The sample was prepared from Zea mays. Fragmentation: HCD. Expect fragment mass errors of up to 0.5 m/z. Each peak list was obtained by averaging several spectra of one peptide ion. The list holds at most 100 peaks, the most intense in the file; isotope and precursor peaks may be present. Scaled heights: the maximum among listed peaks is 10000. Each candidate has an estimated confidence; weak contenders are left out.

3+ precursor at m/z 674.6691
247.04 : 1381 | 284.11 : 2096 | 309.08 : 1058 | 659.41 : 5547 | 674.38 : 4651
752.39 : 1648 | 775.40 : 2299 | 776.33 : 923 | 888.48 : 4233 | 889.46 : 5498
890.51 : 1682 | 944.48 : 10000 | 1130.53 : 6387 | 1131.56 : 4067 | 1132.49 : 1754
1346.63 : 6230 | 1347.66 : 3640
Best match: NIDSFVSEWGIDNLEKR
Probability correct: 90%
Close rivals: none in contention
Modified residues: none
Explained intensity: 57%
Bonds covered: 4 of 16
Annotated peaks:
659.41 y5+
944.48 y8+
1130.53 y9+
1131.56 y9+ M+1
1346.63 y11+
1347.66 y11+ M+1